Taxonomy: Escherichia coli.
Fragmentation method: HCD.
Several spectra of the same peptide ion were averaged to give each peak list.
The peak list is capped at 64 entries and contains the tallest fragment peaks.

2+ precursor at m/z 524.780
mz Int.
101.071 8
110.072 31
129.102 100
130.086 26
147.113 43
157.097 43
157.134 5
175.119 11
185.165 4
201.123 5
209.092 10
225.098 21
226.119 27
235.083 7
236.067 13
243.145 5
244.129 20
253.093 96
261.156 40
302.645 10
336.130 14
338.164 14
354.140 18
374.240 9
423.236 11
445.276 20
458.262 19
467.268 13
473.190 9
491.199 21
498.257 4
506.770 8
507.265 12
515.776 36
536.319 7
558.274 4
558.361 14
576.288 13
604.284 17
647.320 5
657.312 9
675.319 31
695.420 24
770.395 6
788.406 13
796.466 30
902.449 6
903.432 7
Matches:
1) DHTHLALNK: very strong, 99%
Molecular formula: C45H73N15O14 | Intensity explained: 82% | Species: Escherichia coli | Residues whose order the peaks leave open: none
Fragment annotation: {"147.113": "y1", "261.156": "y2", "374.240": "y3", "445.276": "y4", "558.361": "y5", "695.420": "y6", "796.466": "y7", "467.268": "y8++", "253.093": "b2", "354.140": "b3", "491.199": "b4", "604.284": "b5", "302.645": "b5++", "675.319": "b6", "338.164": "b6++", "788.406": "b7", "902.449": "b8", "129.102": "y1-H2O", "130.086": "y1-NH3", "243.145": "y2-H2O", "244.129": "y2-NH3", "458.262": "y8-H2O++", "235.083": "b2-H2O", "336.130": "b3-H2O", "473.190": "b4-H2O", "657.312": "b6-H2O", "770.395": "b7-H2O", "225.098": "a2", "576.288": "a5", "647.320": "a6", "515.776": "precursor-H2O++", "423.236": "THLA internal", "110.072": "immonium H"}